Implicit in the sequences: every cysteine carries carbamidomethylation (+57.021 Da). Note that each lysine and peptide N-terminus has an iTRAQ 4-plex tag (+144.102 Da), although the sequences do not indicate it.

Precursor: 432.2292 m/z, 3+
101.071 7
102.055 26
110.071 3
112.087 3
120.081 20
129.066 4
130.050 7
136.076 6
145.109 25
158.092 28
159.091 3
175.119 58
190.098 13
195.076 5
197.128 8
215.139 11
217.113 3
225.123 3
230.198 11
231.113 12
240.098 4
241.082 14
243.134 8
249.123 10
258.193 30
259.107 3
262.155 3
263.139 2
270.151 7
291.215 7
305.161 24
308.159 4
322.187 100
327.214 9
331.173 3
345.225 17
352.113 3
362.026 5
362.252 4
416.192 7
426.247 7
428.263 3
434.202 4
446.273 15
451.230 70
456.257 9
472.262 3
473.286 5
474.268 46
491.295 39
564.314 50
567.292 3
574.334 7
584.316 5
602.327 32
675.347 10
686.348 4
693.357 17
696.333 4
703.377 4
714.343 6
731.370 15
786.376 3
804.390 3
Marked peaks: 175.12 [y1] | 322.19 [y2] | 451.23 [y3] | 564.31 [y4] | 693.36 [y5] | 258.19 [b1] | 345.23 [b2] | 474.27 [b3] | 602.33 [b4] | 731.37 [b5] | 158.09 [y1-17] | 305.16 [y2-17] | 434.20 [y3-17] | 217.11 [y3-18^2] | 675.35 [y5-18] | 804.39 [y6-17] | 327.21 [b2-18] | 456.26 [b3-18] | 584.32 [b4-18] | 714.34 [b5-17] | 230.20 [a1] | 446.27 [a3] | 574.33 [a4] | 703.38 [a5] | 215.14 [int EL-28] | 225.12 [int EL-18] | 243.13 [int EL] | 101.07 [immonium Q] | 102.06 [immonium E] | 112.09 [immonium R-17] | 120.08 [immonium F] | 145.11 [tag ion]
First choice: LSEQELEFR (high)
Mass error: -2.2 ppm
Intensity explained: 76%
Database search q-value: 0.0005
Protein match: MICOS complex subunit Mic60 (Immt, Q8CAQ8)
Residues: 516-524
Neutral mass: 1293.666 Da
Residues whose order the peaks leave open: none

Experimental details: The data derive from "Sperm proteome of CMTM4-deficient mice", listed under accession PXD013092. The origin of the sample is Mus musculus. Conditions of this sample: material: sperm; itraq mix: Cmtm4 knockout and wild type. Digestion: trypsin. Instrument | Q Exactive.